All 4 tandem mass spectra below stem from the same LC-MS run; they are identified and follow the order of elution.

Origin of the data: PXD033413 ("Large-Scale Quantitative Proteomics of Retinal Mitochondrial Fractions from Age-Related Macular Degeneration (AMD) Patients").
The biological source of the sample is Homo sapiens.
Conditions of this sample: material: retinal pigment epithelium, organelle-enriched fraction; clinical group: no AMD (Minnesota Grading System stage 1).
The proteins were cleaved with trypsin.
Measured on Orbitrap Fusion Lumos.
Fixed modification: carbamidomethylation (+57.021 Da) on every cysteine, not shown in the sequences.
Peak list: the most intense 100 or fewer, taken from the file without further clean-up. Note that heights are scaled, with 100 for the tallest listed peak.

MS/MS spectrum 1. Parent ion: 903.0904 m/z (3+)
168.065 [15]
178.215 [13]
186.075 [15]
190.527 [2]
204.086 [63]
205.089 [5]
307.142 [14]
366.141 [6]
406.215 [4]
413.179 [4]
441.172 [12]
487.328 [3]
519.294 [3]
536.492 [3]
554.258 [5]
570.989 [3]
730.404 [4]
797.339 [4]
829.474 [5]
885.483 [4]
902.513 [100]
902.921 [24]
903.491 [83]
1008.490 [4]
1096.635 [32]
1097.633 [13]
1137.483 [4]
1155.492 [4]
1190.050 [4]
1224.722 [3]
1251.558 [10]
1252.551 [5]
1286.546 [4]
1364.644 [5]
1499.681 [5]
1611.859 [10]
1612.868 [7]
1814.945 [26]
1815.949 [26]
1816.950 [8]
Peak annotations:
y4: 487.33
y7: 730.40
y8: 829.47
y11: 1096.64
ox HexNAc-2H2O: 168.07
ox HexNAc-H2O: 186.08
ox HexNAc: 204.09
ox HexHexNAc: 366.14
Y0: 1611.86
Y1: 1814.95
ox HexNAc isotope: 205.09
y11 isotope: 1097.63
Y0 isotope: 1612.87
Y1 isotope: 1815.95
Y1 2nd isotope: 1816.95
Best hit: AN[Glycan:HexNAc3Hex3]TTQPGIVEGGQVLK
How sure: 0.90
Formula: C111H187N23O54
Mass error: -3.7 ppm
Bond coverage: 4 of 15
Order not fixed by the main ion series: A1-Q5, P6-I8, E10-G12, Q13-K16

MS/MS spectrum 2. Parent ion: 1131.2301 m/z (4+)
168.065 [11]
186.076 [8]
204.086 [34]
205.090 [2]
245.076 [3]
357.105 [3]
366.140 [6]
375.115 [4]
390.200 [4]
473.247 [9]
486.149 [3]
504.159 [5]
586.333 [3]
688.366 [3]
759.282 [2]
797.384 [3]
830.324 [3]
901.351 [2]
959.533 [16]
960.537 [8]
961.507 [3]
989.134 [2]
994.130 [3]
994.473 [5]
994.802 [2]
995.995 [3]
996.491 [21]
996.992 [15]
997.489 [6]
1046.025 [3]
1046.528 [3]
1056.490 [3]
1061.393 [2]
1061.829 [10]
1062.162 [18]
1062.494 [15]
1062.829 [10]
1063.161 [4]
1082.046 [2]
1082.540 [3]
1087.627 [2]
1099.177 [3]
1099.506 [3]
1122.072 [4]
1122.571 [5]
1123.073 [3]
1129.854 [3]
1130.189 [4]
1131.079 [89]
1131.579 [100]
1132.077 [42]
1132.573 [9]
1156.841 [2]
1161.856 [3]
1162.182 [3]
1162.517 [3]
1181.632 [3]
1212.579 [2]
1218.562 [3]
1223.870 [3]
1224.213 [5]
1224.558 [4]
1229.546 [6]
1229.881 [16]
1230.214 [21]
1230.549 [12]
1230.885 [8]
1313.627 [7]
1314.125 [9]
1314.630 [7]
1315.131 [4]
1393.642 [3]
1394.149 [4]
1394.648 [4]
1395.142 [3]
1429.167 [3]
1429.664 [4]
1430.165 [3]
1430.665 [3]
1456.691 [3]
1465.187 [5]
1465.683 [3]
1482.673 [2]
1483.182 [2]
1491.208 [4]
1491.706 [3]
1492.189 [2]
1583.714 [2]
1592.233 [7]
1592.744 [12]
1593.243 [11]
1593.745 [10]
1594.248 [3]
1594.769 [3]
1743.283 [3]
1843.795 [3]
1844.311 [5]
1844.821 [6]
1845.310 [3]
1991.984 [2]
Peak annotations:
y4: 473.25
y5: 586.33
y8: 959.53
y9: 1087.63
y27^3: 994.13
b4: 375.12
b5: 504.16
b8: 759.28
b9: 830.32
b10: 901.35
b11: 1061.39
b4-H2O: 357.11
b5-H2O: 486.15
ox HexNAc-2H2O: 168.07
ox HexNAc-H2O: 186.08
ox HexNAc: 204.09
ox HexHexNAc: 366.14
Y0^3: 1161.86
Y1^3: 1229.55
Y1^2: 1843.80
int DE: 245.08
ox HexNAc isotope: 205.09
y8 isotope: 960.54
Y0^3 isotope: 1162.18
Y0^3 2nd isotope: 1162.52
Y1^3 isotope: 1229.88
Y1^3 2nd isotope: 1230.21
Y1^3 3rd isotope: 1230.55
Y1^2 isotope: 1844.31
Y1^2 2nd isotope: 1844.82
Y1^2 3rd isotope: 1845.31
Best hit: DGSDEPGTAACPNGSFHCTNTGYKPLYIPSNR plus an N-glycan near 1038 Da; its composition is open
How sure: 0.90

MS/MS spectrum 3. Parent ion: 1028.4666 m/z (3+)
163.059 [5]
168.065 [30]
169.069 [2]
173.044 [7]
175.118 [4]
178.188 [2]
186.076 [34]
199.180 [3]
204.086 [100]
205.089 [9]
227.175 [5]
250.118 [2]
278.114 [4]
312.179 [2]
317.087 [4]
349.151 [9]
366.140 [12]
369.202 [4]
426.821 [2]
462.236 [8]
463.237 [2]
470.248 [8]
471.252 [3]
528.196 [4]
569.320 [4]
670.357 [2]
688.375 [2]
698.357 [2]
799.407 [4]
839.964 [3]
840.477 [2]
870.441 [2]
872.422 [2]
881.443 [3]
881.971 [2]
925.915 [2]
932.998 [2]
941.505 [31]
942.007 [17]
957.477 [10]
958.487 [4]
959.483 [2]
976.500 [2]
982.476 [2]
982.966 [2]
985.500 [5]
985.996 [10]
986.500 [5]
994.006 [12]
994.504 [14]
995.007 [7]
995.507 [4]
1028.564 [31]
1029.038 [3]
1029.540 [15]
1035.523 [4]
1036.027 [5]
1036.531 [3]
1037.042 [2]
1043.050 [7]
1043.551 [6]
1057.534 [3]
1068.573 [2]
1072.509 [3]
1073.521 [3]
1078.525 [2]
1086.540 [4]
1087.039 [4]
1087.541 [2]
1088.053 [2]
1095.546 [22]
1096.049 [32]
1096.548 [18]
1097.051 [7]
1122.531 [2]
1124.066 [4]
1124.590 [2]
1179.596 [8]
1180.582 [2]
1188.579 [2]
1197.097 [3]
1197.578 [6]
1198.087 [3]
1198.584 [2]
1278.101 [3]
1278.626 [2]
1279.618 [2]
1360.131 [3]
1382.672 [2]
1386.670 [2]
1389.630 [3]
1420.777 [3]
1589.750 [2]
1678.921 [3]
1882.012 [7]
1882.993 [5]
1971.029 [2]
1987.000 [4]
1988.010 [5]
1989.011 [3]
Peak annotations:
y1: 175.12
y2: 312.18
y3: 369.20
y4: 470.25
y5: 569.32
y6: 698.36
y7: 799.41
y8: 870.44
y9: 957.48
y10: 1072.51
y13: 1386.67
b2: 227.18
b6: 688.38
b11: 1188.58
b6-H2O: 670.36
a2: 199.18
ox HexNAc-2H2O: 168.07
ox HexNAc-H2O: 186.08
ox HexNAc: 204.09
ox HexHexNAc: 366.14
ox Hex2HexNAc: 528.20
Y0^2: 994.01
Y1^2: 1095.55
Y2^2: 1197.10
Y3^2: 1278.10
Y0: 1987.00
ox HexNAc-2H2O isotope: 169.07
ox HexNAc isotope: 205.09
y4 isotope: 471.25
y9 isotope: 958.49
y9 2nd isotope: 959.48
Y0^2 isotope: 994.50
Y0^2 2nd isotope: 995.01
Y0^2 3rd isotope: 995.51
y10 isotope: 1073.52
Y1^2 isotope: 1096.05
Y1^2 2nd isotope: 1096.55
Y1^2 3rd isotope: 1097.05
Y0 isotope: 1988.01
Y0 2nd isotope: 1989.01
Best hit: ILLTCSLN[Glycan:HexNAc3Hex3]DSATEVTGHR selected as M+1
How sure: 0.90
Formula: C124H208N28O60S
Bond coverage: 13 of 17
Order not fixed by the main ion series: L3-C5, L7-N8

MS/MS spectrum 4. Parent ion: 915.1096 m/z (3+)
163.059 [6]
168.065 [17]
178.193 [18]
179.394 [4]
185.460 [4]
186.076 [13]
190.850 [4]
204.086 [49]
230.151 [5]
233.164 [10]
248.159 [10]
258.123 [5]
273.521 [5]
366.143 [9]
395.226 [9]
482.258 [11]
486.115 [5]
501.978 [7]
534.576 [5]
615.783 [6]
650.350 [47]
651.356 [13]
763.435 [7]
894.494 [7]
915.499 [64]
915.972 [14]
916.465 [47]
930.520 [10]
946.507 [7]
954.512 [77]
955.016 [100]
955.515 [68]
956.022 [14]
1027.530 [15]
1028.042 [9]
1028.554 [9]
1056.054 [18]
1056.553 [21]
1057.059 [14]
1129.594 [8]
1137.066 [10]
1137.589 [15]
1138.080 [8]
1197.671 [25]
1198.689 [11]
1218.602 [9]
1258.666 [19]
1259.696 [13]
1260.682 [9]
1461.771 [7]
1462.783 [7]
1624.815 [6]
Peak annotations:
y2: 248.16
y3: 395.23
y4: 482.26
y6: 650.35
y7: 763.44
y2-H2O: 230.15
y9-NH3: 946.51
ox HexNAc-2H2O: 168.07
ox HexNAc-H2O: 186.08
ox HexNAc: 204.09
ox HexHexNAc: 366.14
Y1^2: 954.51
Y1+Fuc^2: 1027.53
Y2^2: 1056.05
Y3^2: 1137.07
y6 isotope: 651.36
Y1^2 isotope: 955.02
Y1^2 2nd isotope: 955.52
Y1^2 3rd isotope: 956.02
Y2^2 isotope: 1056.55
Y2^2 2nd isotope: 1057.06
Best hit: ARLN[Glycan:HexNAc2Hex3Fuc1]WTSLLPASFTK
How sure: 0.90
Formula: C119H191N23O50
Mass error: -1.5 ppm
Bond coverage: 5 of 14
Order not fixed by the main ion series: A1-L8, P10-A11, T14-K15